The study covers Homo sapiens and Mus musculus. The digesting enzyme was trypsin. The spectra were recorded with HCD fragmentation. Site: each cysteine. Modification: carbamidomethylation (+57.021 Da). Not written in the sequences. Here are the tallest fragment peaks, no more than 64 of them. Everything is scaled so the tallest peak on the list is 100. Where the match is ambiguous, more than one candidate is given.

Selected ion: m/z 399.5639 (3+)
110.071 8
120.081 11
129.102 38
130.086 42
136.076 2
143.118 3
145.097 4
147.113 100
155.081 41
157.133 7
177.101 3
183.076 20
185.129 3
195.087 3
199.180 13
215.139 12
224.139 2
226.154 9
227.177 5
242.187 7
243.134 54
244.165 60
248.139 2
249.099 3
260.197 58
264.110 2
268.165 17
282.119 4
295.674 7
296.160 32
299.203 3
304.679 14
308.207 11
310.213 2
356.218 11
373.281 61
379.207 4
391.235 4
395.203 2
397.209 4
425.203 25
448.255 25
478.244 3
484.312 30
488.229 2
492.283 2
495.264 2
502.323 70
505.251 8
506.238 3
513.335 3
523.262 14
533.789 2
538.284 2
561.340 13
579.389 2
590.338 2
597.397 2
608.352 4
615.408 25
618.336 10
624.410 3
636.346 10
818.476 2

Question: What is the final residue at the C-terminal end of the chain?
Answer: Lysine (K).

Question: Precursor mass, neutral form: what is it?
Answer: Take the m/z, subtract 1.00728, multiply what remains by 3, and you get 1195.670 Da.

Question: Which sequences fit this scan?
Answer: LQHGSILGFPK
Confidence: 0.99
Could also be: none found

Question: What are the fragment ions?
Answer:
147.113	y1
244.165	y2
130.086	y1-NH3
129.102	y1-H2O
448.255	y4
523.262	b5
561.340	y5
120.081	immonium F
636.346	b6
618.336	b6-H2O
226.154	y2-H2O
505.251	b5-H2O
110.071	immonium H
282.119	internal HGS
391.235	y3
608.352	a6
379.207	b3
506.238	b5-NH3
818.476	y8
264.110	internal HGS-H2O
533.789	y10-NH3 2+
224.139	b2-H2O
495.264	a5
395.203	internal HGSI

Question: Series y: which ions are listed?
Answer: y1, y2, y3, y4, y5 and y8.

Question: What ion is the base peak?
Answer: The identity of the m/z 147.113 peak is y1: the last residue (K), charge 1+.

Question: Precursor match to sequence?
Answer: The computed m/z is 399.5644; the error is therefore -1.2 ppm.

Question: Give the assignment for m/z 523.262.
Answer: The m/z 523.262 peak is b5, meaning the first 5 residues (LQHGS), charge 1+.